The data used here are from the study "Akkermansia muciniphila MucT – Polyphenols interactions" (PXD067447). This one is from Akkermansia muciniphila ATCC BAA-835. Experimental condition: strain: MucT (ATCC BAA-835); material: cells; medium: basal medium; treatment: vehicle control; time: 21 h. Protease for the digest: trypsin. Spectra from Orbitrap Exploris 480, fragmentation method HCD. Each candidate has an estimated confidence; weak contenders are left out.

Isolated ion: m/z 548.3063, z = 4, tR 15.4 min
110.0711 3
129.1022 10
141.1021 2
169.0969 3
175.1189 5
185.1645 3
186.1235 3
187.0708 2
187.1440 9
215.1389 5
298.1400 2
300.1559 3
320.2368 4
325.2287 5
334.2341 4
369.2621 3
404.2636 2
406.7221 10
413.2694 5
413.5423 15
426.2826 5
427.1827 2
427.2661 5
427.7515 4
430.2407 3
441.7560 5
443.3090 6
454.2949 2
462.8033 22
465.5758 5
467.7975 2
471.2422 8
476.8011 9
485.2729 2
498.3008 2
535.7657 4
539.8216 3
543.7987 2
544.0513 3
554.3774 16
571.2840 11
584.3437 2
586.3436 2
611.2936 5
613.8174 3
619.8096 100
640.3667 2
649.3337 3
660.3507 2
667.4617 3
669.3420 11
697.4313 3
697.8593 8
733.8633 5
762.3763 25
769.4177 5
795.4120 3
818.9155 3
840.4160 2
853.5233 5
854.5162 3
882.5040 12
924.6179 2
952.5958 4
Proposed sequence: RVLGKIGEVPAEEPERPASR [0.99]
Modifications: none; Formula: C94H160N30O30; Monoisotopic mass: 2189.1917 Da; Precursor error: +2.0 ppm; Explained intensity: 68%; Bonds covered: 14 of 19; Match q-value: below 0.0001; Protein's organism: Akkermansia muciniphila
Fragment annotation: internal PA-CO 141.1021, internal PA 169.0969, y1 175.1189, internal GK 186.1235, internal GE 187.0708, internal PAE 298.1400, internal IGE 300.1559, b6-H2O++ 325.2287, b6++ 334.2341, b3 369.2621, y7++ 406.7221, y11+++ 413.5423, b4 426.2826, internal PAEE 427.1827, b8++ 427.2661, y4 430.2407, b9-H2O++ 467.7975, y8++ 471.2422, b9++ 476.8011, y9++ 535.7657, p-H2O++++ 543.7987, p-NH3++++ 544.0513, b5 554.3774, y10++ 571.2840, y5 586.3436, y11-NH3++ 611.2936, y11++ 619.8096, b6 667.4617, y12++ 669.3420, y13++ 733.8633, y14++ 762.3763, y7-NH3 795.4120, y15++ 818.9155, b8 853.5233, b9 952.5958